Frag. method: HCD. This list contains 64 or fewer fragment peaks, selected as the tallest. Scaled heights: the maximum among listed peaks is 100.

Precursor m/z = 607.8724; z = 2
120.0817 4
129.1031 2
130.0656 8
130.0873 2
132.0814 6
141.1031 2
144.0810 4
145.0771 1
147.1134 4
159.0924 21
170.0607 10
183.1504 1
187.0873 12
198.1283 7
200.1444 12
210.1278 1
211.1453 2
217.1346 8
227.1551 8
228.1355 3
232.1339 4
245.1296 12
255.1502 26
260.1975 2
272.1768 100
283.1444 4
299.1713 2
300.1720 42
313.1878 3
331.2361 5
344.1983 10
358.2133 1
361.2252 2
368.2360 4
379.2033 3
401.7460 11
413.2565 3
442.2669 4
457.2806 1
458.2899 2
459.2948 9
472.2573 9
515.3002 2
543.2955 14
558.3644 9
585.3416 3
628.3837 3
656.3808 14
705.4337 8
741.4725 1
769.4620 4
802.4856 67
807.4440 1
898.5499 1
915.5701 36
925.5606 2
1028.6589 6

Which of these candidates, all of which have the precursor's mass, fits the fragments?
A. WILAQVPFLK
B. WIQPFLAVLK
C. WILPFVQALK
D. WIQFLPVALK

WILPFVQALK, labeled C. Matched ions (b and y): 9 for A, 6 for B, 13 for C and 7 for D.

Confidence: 99%
Matched peaks: y1 = 147.1134; y2 = 260.1975; y3 = 331.2361; y4 = 459.2948; y5 = 558.3644; y6 = 705.4337; y7 = 802.4856; y7++ = 401.7460; y8 = 915.5701; y8++ = 458.2899; y9 = 1028.6589; b2 = 300.1720; b3 = 413.2565; y1-H2O = 129.1031; y1-NH3 = 130.0873; y4-NH3 = 442.2669; y8-NH3 = 898.5499; a2 = 272.1768; int(LP-CO) = 183.1504; int(LP) = 211.1453; int(PF-CO) = 217.1346; int(VQ) = 228.1355; int(PF) = 245.1296; int(VQA) = 299.1713; int(QAL) = 313.1878; int(PFV) = 344.1983; int(LPF) = 358.2133; int(LPFV) = 457.2806; int(PFVQ) = 472.2573; int(PFVQA) = 543.2955; int(PFVQAL) = 656.3808; imm. F = 120.0817; imm. W = 159.0924